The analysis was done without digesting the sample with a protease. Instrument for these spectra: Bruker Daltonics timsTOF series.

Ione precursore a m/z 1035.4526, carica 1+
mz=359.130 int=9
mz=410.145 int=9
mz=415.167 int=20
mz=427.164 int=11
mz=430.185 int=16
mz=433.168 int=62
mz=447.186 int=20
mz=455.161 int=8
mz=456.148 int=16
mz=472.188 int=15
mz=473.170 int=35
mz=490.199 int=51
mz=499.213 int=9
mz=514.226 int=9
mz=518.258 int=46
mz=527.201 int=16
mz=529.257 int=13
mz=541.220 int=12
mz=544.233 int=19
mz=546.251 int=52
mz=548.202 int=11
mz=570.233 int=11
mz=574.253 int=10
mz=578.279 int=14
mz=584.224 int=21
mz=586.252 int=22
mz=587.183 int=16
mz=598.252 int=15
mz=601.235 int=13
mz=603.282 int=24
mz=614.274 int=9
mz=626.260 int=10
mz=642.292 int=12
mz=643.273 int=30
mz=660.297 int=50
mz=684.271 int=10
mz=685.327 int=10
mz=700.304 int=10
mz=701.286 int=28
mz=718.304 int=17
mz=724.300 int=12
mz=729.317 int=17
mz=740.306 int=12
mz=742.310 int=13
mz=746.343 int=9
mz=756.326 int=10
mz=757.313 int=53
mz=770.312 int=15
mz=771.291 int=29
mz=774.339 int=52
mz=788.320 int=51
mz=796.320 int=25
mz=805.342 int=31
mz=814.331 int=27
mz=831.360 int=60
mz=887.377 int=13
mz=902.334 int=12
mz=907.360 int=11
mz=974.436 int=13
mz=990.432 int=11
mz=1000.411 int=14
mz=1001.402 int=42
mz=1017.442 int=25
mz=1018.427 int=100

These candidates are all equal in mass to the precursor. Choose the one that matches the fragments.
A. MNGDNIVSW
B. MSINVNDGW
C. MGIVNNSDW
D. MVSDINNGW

Option D, MVSDINNGW. Compare the matched b and y ions: 1 for A, 2 for B, 1 for C and 9 for D.

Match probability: 99%
Assignments: 415.17 is b4-H2O; 430.19 is SDIN internal; 433.17 is b4; 472.19 is y4-H2O; 473.17 is y4-NH3; 490.20 is y4; 518.26 is a5; 546.25 is b5; 586.25 is y5-NH3; 603.28 is y5; 642.29 is b6-H2O; 643.27 is b6-NH3; 660.30 is b6; 700.30 is y6-H2O; 701.29 is y6-NH3; 718.30 is y6; 746.34 is a7; 756.33 is b7-H2O; 757.31 is b7-NH3; 774.34 is b7; 788.32 is y7-NH3; 805.34 is y7; 814.33 is b8-NH3; 831.36 is b8; 887.38 is y8-NH3; 1017.44 is precursor-H2O; 1018.43 is precursor-NH3